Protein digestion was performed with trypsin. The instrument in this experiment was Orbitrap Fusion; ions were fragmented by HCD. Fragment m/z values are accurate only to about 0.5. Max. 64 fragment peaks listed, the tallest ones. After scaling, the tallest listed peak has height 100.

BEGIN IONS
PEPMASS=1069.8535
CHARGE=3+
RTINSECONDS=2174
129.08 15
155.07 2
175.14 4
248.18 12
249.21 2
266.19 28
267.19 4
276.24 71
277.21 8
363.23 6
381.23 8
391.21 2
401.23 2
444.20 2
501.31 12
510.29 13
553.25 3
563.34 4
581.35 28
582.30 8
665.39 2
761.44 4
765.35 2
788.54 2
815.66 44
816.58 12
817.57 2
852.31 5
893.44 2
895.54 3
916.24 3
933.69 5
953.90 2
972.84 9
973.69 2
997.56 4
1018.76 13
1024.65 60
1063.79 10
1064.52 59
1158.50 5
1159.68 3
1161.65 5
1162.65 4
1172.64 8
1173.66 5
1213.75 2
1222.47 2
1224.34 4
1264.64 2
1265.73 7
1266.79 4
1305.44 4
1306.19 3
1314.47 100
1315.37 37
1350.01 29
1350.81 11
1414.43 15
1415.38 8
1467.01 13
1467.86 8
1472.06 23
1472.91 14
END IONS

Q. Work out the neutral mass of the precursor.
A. Using (m/z − 1.00728) × 3, the mass is 3206.539 Da.

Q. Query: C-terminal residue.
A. Residue: arginine (R).

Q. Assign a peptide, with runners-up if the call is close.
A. HKDEAPSQELELQSSRAEGPGAEASVLDTR (99%)

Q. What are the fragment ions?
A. 175.14 is y(1), 248.18 is b(2)-H2O, 266.19 is b(2), 276.24 is y(2), 363.23 is b(3)-H2O, 381.23 is b(3), 391.21 is y(3), 510.29 is b(4), 563.34 is b(5)-H2O, 581.35 is b(5), 582.30 is b(5) isotope, 761.44 is y(7), 765.35 is b(7), 893.44 is b(8), 916.24 is y(18)^2, 953.90 is b(17)^2, 972.84 is y(19)^2, 1018.76 is b(18)^2, 1024.65 is y(29)^3, 1172.64 is y(12), 1173.66 is y(12) isotope, 1224.34 is b(23)^2, 1264.64 is b(11), 1265.73 is y(24)^2, 1314.47 is y(25)^2, 1350.01 is y(26)^2, 1414.43 is y(27)^2, 1467.01 is b(28)^2, 1472.06 is y(28)^2